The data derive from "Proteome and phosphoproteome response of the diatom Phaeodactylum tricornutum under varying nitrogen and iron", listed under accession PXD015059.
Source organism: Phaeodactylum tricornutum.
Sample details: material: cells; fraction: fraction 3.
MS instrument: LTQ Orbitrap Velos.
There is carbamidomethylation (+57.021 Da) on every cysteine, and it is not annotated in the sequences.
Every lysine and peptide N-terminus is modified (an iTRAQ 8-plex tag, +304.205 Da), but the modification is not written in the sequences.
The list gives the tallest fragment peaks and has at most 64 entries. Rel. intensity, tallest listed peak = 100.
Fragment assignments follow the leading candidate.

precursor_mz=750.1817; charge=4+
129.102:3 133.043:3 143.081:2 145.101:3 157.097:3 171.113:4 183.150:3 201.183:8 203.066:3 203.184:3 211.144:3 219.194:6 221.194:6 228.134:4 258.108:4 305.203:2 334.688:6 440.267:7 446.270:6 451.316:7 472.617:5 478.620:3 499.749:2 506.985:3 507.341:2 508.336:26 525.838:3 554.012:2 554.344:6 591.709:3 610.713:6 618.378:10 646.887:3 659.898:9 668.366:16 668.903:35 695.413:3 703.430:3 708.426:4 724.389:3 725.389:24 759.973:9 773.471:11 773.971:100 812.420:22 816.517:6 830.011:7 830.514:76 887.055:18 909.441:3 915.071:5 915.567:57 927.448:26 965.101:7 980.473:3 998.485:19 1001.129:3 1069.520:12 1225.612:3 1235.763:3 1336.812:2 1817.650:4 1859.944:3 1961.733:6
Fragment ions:
mz,ion
129.102,int GV-CO
133.043,Imm-C(cam)
143.081,int AA
157.097,int GV
171.113,int IG
183.150,int PI-CO
203.066,int DS
211.144,int PI
228.134,int GVA
258.108,int AAD
334.688,y3^2+
451.316,y1
499.749,y7^2+
508.336,y2
525.838,b4^2+
618.378,b6^2+
659.898,b7-H2O^2+
668.366,y3
668.903,b7^2+
708.426,b8-H2O^2+
725.389,y4
773.971,b9^2+
812.420,y5
830.514,b10^2+
887.055,b11^2+
909.441,y6-H2O
915.567,b12^2+
927.448,y6
965.101,b13^2+
980.473,y7-H2O
998.485,y7
1069.520,y8
1225.612,y10
1235.763,b6
Top candidate: ALKEGQTPIIIGVAADSGCGK (secure, 99%)
Mods: only the fixed ones; Elemental formula: C110[13C]21H225N34[15N]3O39S; Mass error: -4.0 ppm; Bond coverage: 15 of 20; Observed mass: 2996.698 Da